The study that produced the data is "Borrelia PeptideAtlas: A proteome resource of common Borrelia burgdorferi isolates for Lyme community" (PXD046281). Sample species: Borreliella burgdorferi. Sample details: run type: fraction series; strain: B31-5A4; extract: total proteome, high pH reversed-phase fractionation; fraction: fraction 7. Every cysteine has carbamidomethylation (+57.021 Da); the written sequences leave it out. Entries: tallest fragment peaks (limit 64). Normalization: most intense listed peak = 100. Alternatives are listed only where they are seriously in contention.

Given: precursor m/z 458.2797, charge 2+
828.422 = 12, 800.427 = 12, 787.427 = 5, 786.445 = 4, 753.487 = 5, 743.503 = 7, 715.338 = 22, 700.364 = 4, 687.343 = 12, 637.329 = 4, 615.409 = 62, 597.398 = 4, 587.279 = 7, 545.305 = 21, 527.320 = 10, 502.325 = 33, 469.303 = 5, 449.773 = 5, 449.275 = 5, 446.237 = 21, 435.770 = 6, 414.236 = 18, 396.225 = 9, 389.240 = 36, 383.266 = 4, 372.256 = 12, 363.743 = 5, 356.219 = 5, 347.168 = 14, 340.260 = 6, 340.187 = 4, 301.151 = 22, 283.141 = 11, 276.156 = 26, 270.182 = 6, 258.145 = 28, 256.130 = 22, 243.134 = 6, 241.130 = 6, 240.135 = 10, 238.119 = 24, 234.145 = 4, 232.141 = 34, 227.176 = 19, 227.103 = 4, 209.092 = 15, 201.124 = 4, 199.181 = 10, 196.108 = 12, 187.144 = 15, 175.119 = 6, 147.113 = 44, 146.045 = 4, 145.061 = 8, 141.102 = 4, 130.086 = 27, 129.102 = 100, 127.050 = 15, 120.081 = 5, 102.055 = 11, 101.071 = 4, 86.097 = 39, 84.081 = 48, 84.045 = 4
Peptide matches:
1) GN(+0.98)KIEILK - 0.98
Mods: deamidation on N2
Error: +1.3 ppm
Cleavages seen: 4 of 7
Fragment matches:
* 147.113 = y1
* 502.325 = y4
* 615.409 = y5
* 743.503 = y6
* 372.256 = y6++
* 301.151 = b3
* 414.236 = b4
* 129.102 = y1-H2O
* 130.086 = y1-NH3
* 597.398 = y5-H2O
* 363.743 = y6-NH3++
* 283.141 = b3-H2O
* 396.225 = b4-H2O
* 145.061 = a2
* 449.275 = prec-H2O++
* 356.219 = IEI internal
* 469.303 = IEIL internal
* 84.045 = imm E-H2O
* 84.081 = imm K-NH3
* 86.097 = imm L/I
* 102.055 = imm E
* 449.773 = prec-H2O++ M+1